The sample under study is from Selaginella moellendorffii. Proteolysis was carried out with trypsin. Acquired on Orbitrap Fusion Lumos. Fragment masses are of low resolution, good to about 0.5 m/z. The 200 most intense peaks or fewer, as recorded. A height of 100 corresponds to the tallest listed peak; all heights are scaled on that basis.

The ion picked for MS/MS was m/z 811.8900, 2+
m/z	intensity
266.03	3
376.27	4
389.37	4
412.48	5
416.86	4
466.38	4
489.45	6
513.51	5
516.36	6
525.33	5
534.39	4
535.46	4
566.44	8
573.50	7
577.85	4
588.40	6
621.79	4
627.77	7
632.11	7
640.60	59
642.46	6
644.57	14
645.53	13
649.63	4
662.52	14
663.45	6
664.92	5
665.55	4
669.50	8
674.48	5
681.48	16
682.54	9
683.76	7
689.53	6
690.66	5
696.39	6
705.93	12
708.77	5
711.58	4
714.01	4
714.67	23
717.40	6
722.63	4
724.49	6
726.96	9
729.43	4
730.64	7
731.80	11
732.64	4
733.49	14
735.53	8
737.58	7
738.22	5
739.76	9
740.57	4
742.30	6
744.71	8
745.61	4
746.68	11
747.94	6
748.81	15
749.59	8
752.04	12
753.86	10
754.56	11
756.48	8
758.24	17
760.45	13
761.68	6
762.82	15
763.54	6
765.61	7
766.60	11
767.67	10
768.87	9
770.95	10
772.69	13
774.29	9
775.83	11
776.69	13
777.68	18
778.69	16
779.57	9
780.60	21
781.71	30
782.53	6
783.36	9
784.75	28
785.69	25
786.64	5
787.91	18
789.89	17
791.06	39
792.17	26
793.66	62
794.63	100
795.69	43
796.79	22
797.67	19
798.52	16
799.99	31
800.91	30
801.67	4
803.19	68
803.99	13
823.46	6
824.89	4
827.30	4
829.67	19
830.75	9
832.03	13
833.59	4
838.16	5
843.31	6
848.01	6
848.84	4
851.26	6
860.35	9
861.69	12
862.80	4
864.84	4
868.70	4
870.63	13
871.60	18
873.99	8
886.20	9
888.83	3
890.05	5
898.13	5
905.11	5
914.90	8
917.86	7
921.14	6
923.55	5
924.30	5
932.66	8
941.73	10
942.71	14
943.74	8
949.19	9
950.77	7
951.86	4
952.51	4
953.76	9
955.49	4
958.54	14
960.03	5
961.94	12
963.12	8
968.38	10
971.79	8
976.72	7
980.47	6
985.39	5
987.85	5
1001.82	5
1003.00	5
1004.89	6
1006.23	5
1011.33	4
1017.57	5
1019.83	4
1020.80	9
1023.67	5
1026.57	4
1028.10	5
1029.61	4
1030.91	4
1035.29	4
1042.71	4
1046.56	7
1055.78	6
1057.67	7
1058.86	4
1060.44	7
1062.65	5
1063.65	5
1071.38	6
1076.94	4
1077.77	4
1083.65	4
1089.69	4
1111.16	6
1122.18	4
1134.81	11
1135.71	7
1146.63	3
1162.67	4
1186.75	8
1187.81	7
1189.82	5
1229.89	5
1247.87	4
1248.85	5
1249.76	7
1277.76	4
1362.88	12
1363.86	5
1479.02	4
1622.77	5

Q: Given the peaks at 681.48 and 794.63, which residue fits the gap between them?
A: Observed difference: 113.15. Matching residue: leucine or isoleucine (L/I). Residue mass: 113.08.

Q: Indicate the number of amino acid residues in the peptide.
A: Residue count: 14.

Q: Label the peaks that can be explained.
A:
  376.27 y3
  489.45 y4
  829.67 y7
  942.71 y8
  1057.67 y9
  1186.75 y10
  662.52 y11^2+
  566.44 b5
  681.48 b6
  794.63 b7
  1134.81 b10
  1247.87 b11
  1362.88 b12
  776.69 b7-H2O
  803.19 parent-H2O^2+
  682.54 b6 isotope
  795.69 b7 isotope
  830.75 y7 isotope
  943.74 y8 isotope
  1058.86 y9 isotope
  1135.71 b10 isotope
  1187.81 y10 isotope
  1363.86 b12 isotope

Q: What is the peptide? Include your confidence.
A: GIEHEDLPQDLDNK [99%]

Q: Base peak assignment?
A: m/z 794.63 is b7: the first 7 residues (GIEHEDL), charge 1+.

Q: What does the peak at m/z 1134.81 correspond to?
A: m/z 1134.81 = b10; the first 10 residues (GIEHEDLPQD), charge 1+.

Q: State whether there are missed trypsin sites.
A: Count: 0.